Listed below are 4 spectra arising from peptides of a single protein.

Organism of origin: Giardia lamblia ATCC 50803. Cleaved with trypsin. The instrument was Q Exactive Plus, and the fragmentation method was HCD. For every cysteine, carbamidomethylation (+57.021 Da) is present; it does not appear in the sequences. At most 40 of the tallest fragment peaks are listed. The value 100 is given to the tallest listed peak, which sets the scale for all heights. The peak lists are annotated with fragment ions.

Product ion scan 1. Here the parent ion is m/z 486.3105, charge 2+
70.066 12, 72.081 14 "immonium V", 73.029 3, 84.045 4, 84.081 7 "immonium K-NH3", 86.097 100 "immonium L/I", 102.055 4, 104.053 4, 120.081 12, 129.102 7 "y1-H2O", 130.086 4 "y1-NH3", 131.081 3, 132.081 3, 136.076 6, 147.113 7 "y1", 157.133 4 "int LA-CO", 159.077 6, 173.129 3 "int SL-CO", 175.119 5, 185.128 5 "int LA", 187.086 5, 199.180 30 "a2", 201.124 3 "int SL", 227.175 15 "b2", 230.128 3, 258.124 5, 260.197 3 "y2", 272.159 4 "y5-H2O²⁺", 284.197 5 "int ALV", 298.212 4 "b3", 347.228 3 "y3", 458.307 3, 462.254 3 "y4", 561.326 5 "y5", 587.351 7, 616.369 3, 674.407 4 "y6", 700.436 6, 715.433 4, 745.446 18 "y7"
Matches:
* LLALVDSLK - 99%

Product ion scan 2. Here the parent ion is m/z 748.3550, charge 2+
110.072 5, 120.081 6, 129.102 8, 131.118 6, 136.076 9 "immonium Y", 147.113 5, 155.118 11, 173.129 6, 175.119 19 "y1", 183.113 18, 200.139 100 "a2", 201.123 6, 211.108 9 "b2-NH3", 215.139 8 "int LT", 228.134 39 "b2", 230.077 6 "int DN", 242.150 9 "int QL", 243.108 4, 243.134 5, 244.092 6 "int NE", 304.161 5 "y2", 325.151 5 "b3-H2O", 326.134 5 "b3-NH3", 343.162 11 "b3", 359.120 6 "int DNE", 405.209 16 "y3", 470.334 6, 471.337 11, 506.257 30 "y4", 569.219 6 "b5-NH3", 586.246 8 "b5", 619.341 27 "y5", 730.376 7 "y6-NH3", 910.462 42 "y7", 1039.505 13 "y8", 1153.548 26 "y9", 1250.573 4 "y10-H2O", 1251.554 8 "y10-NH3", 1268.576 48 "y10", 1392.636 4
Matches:
* NLDNEYQLTTER - 99%

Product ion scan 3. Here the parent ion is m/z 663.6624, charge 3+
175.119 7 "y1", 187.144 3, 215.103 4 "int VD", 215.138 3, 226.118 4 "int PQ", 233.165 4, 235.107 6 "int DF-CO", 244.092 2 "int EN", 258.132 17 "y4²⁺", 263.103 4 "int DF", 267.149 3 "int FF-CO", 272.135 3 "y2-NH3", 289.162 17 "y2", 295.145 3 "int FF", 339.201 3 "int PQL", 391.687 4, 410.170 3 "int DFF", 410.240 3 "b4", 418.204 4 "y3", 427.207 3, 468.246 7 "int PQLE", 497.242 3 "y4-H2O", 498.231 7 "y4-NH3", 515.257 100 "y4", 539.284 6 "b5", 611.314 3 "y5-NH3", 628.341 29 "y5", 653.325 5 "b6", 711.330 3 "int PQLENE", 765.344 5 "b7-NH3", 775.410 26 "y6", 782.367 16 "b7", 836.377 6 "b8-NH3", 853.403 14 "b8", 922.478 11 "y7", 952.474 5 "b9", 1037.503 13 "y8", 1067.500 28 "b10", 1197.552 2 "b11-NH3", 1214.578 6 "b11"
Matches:
* APQLENEAVDFFLPENR - 99%

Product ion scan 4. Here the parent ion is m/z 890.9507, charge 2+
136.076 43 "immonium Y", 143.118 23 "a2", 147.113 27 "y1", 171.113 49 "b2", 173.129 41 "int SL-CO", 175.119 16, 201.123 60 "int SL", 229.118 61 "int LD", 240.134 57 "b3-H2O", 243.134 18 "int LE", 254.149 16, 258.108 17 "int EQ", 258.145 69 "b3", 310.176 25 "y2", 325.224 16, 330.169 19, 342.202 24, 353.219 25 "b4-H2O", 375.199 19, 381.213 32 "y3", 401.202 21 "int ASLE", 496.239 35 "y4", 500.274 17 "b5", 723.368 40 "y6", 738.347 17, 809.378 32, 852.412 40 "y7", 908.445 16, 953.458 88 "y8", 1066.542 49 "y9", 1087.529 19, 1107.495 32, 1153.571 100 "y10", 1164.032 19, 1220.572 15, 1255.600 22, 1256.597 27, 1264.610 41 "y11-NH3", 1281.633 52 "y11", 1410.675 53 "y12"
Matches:
* VASLEQSLTENLDAYK - 99%

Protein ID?
Uncharacterized protein (GL50803_0014895, A8B7S6, Giardia intestinalis).

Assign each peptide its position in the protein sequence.
APQLENEAVDFFLPENR (156-172), LLALVDSLK (190-198), VASLEQSLTENLDAYK (310-325), NLDNEYQLTTER (326-337).

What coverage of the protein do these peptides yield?
They cover 8% of the protein, 54 of its 648 residues.